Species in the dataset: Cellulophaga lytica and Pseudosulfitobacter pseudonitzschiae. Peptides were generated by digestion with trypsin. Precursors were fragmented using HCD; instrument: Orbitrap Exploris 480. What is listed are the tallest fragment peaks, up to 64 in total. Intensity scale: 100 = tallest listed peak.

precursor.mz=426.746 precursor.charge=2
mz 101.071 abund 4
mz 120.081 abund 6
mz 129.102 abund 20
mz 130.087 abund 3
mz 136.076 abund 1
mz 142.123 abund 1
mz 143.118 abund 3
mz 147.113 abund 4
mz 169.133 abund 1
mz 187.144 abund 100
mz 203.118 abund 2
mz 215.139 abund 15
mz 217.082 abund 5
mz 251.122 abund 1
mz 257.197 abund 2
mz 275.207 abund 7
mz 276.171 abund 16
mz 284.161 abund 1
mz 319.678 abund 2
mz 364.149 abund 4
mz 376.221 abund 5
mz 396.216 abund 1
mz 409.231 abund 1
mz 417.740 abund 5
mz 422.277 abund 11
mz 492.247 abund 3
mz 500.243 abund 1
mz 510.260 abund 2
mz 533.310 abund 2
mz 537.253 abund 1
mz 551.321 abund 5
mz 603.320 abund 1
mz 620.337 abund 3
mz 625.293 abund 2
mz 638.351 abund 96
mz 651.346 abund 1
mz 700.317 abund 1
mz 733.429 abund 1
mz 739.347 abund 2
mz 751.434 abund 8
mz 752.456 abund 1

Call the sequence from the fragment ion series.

The precursor sits at m/z 426.746 with charge 2+, so the neutral mass is 851.477 Da.

y ions in order from the C-terminus, measured from water plus a proton (19.018):
y1 147.113: +128.095 = K
y2 275.207: +128.094 = K
y3 422.277: +147.070 = F
y4 551.321: +129.044 = E
y5 638.351: +87.030 = S
y6 751.434: +113.083 = L/I
What remains between the final y ion and the whole peptide (MH+)? 101.05 = T

The spectrum is assigned to TLSEFKK, calculated mass 851.475 Da. The mass differences alone cannot distinguish L from I.

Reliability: 99%
Peak annotations: 147.113 is y1, 275.207 is y2, 422.277 is y3, 551.321 is y4, 638.351 is y5, 319.678 is y5(2+), 751.434 is y6, 376.221 is y6(2+), 215.139 is b2, 129.102 is y1-H2O, 130.087 is y1-NH3, 257.197 is y2-H2O, 533.310 is y4-H2O, 620.337 is y5-H2O, 733.429 is y6-H2O, 284.161 is b3-H2O, 187.144 is a2, 417.740 is precursor-H2O(2+), 217.082 is int. SE, 276.171 is int. FK, 364.149 is int. SEF, 492.247 is int. SEFK, 120.081 is imm F